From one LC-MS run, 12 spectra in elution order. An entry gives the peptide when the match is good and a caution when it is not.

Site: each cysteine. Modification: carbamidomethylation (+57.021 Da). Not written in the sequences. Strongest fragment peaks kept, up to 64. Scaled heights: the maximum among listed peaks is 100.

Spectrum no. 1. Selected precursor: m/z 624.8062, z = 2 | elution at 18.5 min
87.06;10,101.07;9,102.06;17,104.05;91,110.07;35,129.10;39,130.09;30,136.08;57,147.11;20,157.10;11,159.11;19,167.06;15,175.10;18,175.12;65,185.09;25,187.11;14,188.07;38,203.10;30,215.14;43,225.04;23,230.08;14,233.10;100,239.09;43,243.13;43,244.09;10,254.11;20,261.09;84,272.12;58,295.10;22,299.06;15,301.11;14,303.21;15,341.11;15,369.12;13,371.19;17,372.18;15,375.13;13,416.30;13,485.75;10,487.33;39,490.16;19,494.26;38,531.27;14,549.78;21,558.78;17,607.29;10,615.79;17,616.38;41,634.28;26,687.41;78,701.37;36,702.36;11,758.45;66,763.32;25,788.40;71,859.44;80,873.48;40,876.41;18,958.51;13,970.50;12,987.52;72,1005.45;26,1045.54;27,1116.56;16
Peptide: MENDAAEALKR isolated at M+1
Est. probability: 99%
Alternative assignments: none found
Monoisotopic mass: 1246.5976 Da
Backbone bonds with an ion: 10 of 10
Annotation: a2 = 233.10 | immonium M = 104.05 | b2 = 261.09 | y6 = 687.41 | y9 = 987.52 | y7 = 758.45 | y1 = 175.12 | int AAE = 272.12 | y5 = 616.38 | y8 = 873.48 | y4 = 487.33 | y9^2+ = 494.26 | y10-18^2+ = 549.78 | int AAE-18 = 254.11 | b4 = 490.16 | y10^2+ = 558.78 | immonium E = 102.06 | precursor-17^2+ = 615.79 | y10 = 1116.56 | y2 = 303.21 | int NDA = 301.11 | int ND = 230.08 | y3 = 416.30 | b3 = 375.13 | y9-17 = 970.50 | y9-17^2+ = 485.75 | int EN = 244.09 | immonium N = 87.06

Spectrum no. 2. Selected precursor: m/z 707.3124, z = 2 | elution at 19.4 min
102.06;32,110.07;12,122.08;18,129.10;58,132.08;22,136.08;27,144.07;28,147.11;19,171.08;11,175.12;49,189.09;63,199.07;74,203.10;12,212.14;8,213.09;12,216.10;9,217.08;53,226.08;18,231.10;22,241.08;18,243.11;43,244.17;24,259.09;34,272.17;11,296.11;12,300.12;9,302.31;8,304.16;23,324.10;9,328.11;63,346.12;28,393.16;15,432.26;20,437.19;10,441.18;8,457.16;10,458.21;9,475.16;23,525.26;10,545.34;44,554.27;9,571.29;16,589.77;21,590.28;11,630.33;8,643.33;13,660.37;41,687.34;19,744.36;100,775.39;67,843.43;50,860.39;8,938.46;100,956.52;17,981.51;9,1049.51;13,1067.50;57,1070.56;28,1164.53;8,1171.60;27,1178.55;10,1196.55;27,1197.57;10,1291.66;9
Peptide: DTEEYDDLKER isolated at M+1
Est. probability: 99%
Alternative assignments: none found
Monoisotopic mass: 1411.6103 Da
Backbone bonds with an ion: 9 of 10
Annotation: y7 = 938.46 | b2-18 = 199.07 | y6 = 775.39 | b3-18 = 328.11 | a2 = 189.09 | y8 = 1067.50 | b2 = 217.08 | y1 = 175.12 | y4 = 545.34 | y5 = 660.37 | int EE = 259.09 | immonium E = 102.06 | b3 = 346.12 | y9 = 1196.55 | immonium Y = 136.08 | b4 = 475.16 | y2 = 304.16 | int TE = 231.10 | y9-18^2+ = 589.77 | y3 = 432.26 | int EE-18 = 241.08 | y5-17 = 643.33 | int TE-28 = 203.10 | int TE-18 = 213.09 | b4-18 = 457.16

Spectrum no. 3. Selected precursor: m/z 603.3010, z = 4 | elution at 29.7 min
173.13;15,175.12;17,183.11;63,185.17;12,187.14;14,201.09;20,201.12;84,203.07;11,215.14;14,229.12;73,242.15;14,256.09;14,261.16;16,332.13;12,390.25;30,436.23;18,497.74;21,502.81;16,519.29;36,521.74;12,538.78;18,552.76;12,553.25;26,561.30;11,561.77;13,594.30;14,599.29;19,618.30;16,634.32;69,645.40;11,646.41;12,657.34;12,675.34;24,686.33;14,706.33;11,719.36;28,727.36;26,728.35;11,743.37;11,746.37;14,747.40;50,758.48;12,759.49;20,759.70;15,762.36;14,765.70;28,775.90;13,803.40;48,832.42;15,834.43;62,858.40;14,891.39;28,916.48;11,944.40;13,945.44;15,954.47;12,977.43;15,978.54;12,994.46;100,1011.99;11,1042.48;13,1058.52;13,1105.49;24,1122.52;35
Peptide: LDSANNDKITTLQCSLDESRK isolated at M+2
Est. probability: 95%
Alternative assignments: none found
Monoisotopic mass: 2407.1649 Da
Backbone bonds with an ion: 13 of 20
Annotation: y8 = 994.46 | a2 = 201.12 | b2 = 229.12 | y5 = 634.32 | y7 = 834.43 | y6 = 747.40 | precursor^3+ = 803.40 | y4 = 519.29 | y9 = 1122.52 | y3 = 390.25 | y12^2+ = 719.36 | y20^3+ = 765.70 | y19^3+ = 727.36 | y9-17^2+ = 553.25 | y9-17 = 1105.49 | y8^2+ = 497.74 | y10^2+ = 618.30 | b17^2+ = 945.44 | y8-17 = 977.43 | int LQ = 242.15 | int IT = 215.14 | b8 = 858.40 | int IT-28 = 187.14 | y9^2+ = 561.77 | y13^2+ = 775.90 | y9-18^2+ = 552.76 | y16^2+ = 954.47 | int DS = 203.07

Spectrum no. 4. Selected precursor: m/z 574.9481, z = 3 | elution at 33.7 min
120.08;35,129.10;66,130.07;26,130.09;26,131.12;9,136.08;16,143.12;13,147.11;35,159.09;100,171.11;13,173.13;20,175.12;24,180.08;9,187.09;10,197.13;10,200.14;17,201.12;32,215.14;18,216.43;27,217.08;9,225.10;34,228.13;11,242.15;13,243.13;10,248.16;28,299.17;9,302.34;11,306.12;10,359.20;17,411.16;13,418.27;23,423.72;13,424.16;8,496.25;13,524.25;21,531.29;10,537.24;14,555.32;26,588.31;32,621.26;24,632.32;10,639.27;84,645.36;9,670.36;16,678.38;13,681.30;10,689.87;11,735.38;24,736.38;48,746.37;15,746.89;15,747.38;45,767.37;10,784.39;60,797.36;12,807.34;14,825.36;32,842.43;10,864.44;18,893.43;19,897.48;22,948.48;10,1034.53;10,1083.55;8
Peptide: HSEGIDWLNDHGITK isolated at M+1
Est. probability: 99%
Alternative assignments: none found
Monoisotopic mass: 1720.8169 Da
Backbone bonds with an ion: 12 of 14
Annotation: immonium W = 159.09 | b6 = 639.27 | y1-18 = 129.10 | y7 = 784.39 | y1 = 147.11 | b2 = 225.10 | b7 = 825.36 | y4-17^2+ = 201.12 | y2 = 248.16 | y1-17 = 130.09 | y5 = 555.32 | b6-18 = 621.26 | y4 = 418.27 | y8 = 897.48 | b5 = 524.25 | int IT = 215.14 | int LN-28 = 200.14 | y6 = 670.36 | b7-18 = 807.34 | b4 = 411.16 | int GI = 171.11 | int GI-28 = 143.12 | a5 = 496.25 | a7 = 797.36 | int LN = 228.13 | b12^2+ = 681.30 | y7-17 = 767.37 | int IT-18 = 197.13 | int SE = 217.08 | int NDHG = 424.16 | y9 = 1083.55

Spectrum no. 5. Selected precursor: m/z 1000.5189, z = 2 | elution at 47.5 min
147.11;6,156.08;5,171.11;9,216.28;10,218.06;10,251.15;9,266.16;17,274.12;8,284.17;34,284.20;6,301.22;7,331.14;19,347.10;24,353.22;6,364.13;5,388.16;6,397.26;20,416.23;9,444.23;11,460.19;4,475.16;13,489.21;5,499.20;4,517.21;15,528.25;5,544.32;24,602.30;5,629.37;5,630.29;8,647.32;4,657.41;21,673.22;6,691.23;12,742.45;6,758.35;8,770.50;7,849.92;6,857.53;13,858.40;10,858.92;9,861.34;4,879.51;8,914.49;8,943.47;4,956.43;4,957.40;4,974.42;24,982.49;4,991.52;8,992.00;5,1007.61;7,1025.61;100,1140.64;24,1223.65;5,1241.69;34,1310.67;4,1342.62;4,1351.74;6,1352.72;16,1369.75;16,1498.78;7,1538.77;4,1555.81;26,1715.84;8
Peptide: IGICGEQTDPASILFLHK isolated at M+1
Est. probability: 99%
Alternative assignments: none found
Monoisotopic mass: 1998.0244 Da
Backbone bonds with an ion: 16 of 17
Annotation: y9 = 1025.61 | y11 = 1241.69 | y2 = 284.17 | y14 = 1555.81 | y10 = 1140.64 | int CGE = 347.10 | y4 = 544.32 | b9 = 974.42 | y5 = 657.41 | y3 = 397.26 | int GIC = 331.14 | y2-18 = 266.16 | y12-17 = 1352.72 | y12 = 1369.75 | int CGEQ = 475.16 | y7 = 857.53 | b4 = 444.23 | int CG = 218.06 | a4 = 416.23 | b2 = 171.11 | int LH = 251.15 | precursor-17^2+ = 991.52 | b7 = 758.35 | int IC = 274.12 | b6 = 630.29 | y6 = 770.50 | y9-18 = 1007.61 | y13 = 1498.78 | y1 = 147.11 | int GICG = 388.16 | y12-18 = 1351.74 | y15-17^2+ = 849.92 | b3 = 284.20 | b9-17 = 957.40 | int ICGE = 460.19 | y14-17 = 1538.77 | b13 = 1342.62 | y17^2+ = 943.47

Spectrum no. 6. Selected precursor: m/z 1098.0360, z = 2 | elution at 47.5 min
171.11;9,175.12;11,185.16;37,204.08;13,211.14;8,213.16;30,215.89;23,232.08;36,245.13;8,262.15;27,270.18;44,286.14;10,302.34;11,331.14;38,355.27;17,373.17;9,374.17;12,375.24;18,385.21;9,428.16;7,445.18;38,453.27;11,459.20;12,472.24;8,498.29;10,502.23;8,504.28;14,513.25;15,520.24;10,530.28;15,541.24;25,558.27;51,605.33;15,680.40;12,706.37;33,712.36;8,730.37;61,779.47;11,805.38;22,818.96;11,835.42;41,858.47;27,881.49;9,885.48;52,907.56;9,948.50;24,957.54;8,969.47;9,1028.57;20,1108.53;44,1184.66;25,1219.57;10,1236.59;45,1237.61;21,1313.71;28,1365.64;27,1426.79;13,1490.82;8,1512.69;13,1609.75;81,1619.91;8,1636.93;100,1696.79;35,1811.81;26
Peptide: LVGLDSPFEQCIETTEISR isolated at M+1
Est. probability: 99%
Alternative assignments: none found
Monoisotopic mass: 2193.0623 Da
Backbone bonds with an ion: 17 of 18
Annotation: y13 = 1609.75 | y10 = 1236.59 | y9 = 1108.53 | b3 = 270.18 | y7 = 835.42 | a2 = 185.16 | y14 = 1696.79 | y6 = 706.37 | b2 = 213.16 | y11 = 1365.64 | y2 = 262.15 | y15 = 1811.81 | y8 = 948.50 | y13^2+ = 805.38 | y3 = 375.24 | y5 = 605.33 | y4 = 504.28 | y12 = 1512.69 | int PFE = 374.17 | y1 = 175.12 | b5 = 498.29 | int GLD = 286.14 | y10-17 = 1219.57 | int GLDS = 373.17 | int GL = 171.11 | int VGLD = 385.21 | int PF = 245.13 | int PFEQ = 502.23

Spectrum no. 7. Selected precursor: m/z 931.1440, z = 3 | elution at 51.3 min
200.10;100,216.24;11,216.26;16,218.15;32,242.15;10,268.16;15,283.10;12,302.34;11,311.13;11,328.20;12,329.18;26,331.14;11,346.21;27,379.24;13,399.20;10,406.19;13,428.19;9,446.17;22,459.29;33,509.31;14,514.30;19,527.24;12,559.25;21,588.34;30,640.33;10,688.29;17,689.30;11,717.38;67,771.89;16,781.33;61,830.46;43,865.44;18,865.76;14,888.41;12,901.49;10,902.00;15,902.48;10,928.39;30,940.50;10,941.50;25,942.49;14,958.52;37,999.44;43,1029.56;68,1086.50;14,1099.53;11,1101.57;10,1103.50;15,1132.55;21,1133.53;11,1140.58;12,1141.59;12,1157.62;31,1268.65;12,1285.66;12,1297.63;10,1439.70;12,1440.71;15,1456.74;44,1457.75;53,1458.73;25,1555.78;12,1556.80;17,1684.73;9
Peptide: LLQTAPPAITTPLGTGCVAFPYDCAR isolated at M+1
Est. probability: 60%
Alternative assignments: none found
Annotation: y6 = 781.33 | y8 = 999.44 | y7 = 928.39 | y21^2+ = 1132.55 | b5-18 = 509.31 | y3 = 406.19

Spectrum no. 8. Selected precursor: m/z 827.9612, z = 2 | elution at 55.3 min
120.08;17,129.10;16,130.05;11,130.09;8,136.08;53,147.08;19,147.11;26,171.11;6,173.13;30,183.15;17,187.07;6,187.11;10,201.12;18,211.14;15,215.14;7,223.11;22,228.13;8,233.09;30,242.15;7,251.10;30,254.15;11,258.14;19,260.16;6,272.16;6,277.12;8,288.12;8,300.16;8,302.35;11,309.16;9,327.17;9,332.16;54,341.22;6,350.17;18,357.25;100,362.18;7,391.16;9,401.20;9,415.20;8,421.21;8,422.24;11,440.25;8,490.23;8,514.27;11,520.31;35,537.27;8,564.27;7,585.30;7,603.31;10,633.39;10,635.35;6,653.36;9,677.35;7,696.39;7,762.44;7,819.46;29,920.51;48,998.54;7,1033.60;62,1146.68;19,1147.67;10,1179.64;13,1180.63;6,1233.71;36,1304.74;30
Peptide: YSVASILTGELYPIK isolated at M+1
Est. probability: 99%
Alternative assignments: none found
Monoisotopic mass: 1652.9025 Da
Backbone bonds with an ion: 12 of 14
Annotation: y3 = 357.25 | y9 = 1033.60 | b3-18 = 332.16 | immonium Y = 136.08 | y8 = 920.51 | y11 = 1233.71 | y4 = 520.31 | b2 = 251.10 | int SI-28 = 173.13 | y12 = 1304.74 | b2-18 = 233.09 | y7 = 819.46 | y1 = 147.11 | a2 = 223.11 | y10 = 1146.68 | int SVA = 258.14 | b3 = 350.17 | int SI = 201.12 | int PI-28 = 183.15 | y1-18 = 129.10 | int PI = 211.14 | int ASI-18 = 254.15 | b6-18 = 603.31 | y5 = 633.39 | int SV = 187.11 | b4 = 421.21 | int TGE = 288.12 | int GEL = 300.16 | y1-17 = 130.09 | b5-18 = 490.23 | int LT = 215.14 | y6 = 762.44 | int GE = 187.07 | int ASI = 272.16 | int VA = 171.11

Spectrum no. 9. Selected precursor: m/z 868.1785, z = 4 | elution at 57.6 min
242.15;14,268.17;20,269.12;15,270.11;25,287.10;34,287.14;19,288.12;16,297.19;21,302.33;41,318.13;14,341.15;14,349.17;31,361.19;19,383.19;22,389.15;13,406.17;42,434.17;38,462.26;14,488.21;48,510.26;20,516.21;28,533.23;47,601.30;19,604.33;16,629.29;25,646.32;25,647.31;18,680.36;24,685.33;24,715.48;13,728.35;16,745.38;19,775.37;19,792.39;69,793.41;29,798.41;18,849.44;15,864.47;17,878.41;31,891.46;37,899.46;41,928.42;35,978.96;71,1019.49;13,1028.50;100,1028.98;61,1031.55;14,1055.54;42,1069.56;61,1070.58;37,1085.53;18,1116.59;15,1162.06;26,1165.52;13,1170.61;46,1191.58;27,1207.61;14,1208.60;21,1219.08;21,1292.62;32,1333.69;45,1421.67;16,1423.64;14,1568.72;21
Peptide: GDNFVIVTNAGGPGIVTTDAFETYHVGMAALSDK isolated at M+2
Est. probability: 95%
Alternative assignments: none found
Monoisotopic mass: 3466.6715 Da
Backbone bonds with an ion: 19 of 33
Annotation: y19^2+ = 1028.50 | y18^2+ = 978.96 | y8 = 792.39 | b5 = 533.23 | a4 = 406.17 | b4 = 434.17 | y9 = 891.46 | y17^2+ = 928.42 | b3 = 287.10 | y12 = 1292.62 | y3 = 349.17 | b5-17 = 516.21 | y11 = 1191.58 | y22^2+ = 1162.06 | int TDA-18 = 270.11 | b6-17 = 629.29 | b6 = 646.32 | y24^2+ = 1219.08 | y14 = 1568.72 | int PGI = 268.17 | int TNA = 287.14 | y8-17 = 775.37 | b7 = 745.38 | int NFV = 361.19 | y6 = 604.33 | int TDA = 288.12 | y13 = 1421.67 | b7-17 = 728.35 | int GGPG = 269.12 | y4 = 462.26 | int TTD = 318.13 | y19-18^2+ = 1019.49

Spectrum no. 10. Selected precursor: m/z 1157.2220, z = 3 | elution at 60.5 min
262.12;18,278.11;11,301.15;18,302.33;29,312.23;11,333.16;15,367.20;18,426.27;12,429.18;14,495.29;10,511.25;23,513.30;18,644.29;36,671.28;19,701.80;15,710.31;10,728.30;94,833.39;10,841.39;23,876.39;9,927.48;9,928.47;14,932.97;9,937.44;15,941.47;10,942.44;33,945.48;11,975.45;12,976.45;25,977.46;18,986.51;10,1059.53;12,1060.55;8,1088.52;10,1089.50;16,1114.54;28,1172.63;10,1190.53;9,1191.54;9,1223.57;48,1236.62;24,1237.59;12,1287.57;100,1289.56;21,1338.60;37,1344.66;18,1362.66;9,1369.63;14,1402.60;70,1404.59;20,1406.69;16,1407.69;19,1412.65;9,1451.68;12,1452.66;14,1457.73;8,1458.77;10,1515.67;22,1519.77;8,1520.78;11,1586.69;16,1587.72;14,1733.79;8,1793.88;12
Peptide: IVVNSPSTFGGIGDLYNFALDPTM(ox)TIGCGSYGK isolated at M+2
Est. probability: 50%
Alternative assignments: IVVNSPSTFGGIGDLYNFAIDPTM(ox)TIGCGSYGK isolated at M+2 (50%)
Annotation (top candidate): y12 = 1287.57 | y7 = 728.30 | y13 = 1402.60 | y12-64 = 1223.57 | y13-64 = 1338.60 | y12^2+ = 644.29 | y9 = 942.44 | y5 = 511.25 | y8 = 841.39 | y14 = 1515.67 | y6 = 671.28 | int VNS = 301.15 | y3 = 367.20 | int NF = 262.12 | b5 = 513.30 | y13^2+ = 701.80 | int NFA = 333.16 | b9-17 = 928.47 | y14-64 = 1451.68 | b4 = 426.27 | int YN = 278.11 | b3 = 312.23 | b5-18 = 495.29 | b12 = 1172.63 | y16 = 1733.79

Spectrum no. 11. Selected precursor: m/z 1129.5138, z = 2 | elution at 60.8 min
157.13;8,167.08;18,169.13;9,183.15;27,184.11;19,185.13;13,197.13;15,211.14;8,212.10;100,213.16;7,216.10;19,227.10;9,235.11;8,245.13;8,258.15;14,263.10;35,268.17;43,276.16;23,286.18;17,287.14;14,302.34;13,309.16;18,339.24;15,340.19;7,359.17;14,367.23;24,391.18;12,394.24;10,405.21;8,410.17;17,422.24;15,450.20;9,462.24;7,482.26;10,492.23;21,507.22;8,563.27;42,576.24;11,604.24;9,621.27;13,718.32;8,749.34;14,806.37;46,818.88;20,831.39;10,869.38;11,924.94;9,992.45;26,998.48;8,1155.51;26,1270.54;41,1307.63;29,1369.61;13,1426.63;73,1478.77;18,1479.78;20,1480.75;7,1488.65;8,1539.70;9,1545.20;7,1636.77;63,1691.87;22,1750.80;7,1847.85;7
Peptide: FDFPNPIGVDYWGWATDEK isolated at M+1
Est. probability: 99%
Alternative assignments: none found
Monoisotopic mass: 2256.0164 Da
Backbone bonds with an ion: 16 of 18
Annotation: int PN = 212.10 | y12 = 1426.63 | y14 = 1636.77 | y7 = 806.37 | int PIG = 268.17 | y5 = 563.27 | y10 = 1270.54 | b2 = 263.10 | int PI-28 = 183.15 | y8 = 992.45 | y9 = 1155.51 | int PIGV = 367.23 | y2 = 276.16 | y4 = 492.23 | y14^2+ = 818.88 | int PN-28 = 184.11 | int PNP = 309.16 | b3 = 410.17 | int PNPI = 422.24 | y6 = 749.34 | y2-18 = 258.15 | y11 = 1369.61 | b5 = 621.27 | y3 = 391.18 | int PIGVD = 482.26 | b5-17 = 604.24 | y13 = 1539.70 | a2 = 235.11 | int PI = 211.14 | int FP = 245.13 | b4 = 507.22 | b6 = 718.32 | y15 = 1750.80 | y16 = 1847.85

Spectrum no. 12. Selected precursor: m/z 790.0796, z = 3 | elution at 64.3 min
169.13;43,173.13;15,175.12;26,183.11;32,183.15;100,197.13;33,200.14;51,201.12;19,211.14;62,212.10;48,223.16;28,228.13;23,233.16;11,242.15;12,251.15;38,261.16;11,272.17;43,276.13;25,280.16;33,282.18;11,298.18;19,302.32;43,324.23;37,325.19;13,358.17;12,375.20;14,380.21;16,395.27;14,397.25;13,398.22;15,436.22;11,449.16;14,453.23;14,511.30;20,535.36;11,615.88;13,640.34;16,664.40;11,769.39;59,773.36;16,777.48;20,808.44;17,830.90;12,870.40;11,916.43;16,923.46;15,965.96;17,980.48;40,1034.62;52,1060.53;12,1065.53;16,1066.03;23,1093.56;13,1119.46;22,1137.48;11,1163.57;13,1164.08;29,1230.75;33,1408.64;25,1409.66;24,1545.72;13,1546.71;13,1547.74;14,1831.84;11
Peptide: QVFQADFGEDPVGSIIEFLKK isolated at M+1
Est. probability: 90%
Alternative assignments: none found
Monoisotopic mass: 2366.2158 Da
Backbone bonds with an ion: 7 of 20
Annotation: y9 = 1034.62 | a2 = 200.14 | y11 = 1230.75 | b2 = 228.13 | b10-18 = 1119.46 | y6 = 777.48 | b3 = 375.20 | y11^2+ = 615.88 | b3-17 = 358.17 | y4 = 535.36 | y5 = 664.40 | b10 = 1137.48

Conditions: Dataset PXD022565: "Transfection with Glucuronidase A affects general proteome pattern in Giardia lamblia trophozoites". In terms of species, the sample is from Giardia duodenalis assemblage B. Recorded for this sample: strain: WBC6; material: trophozoites; genotype: wild type (untransfected); medium: modified TYI-S-33. Peptides were produced with trypsin as the protease. Instrument = Q Exactive HF; fragmentation = HCD.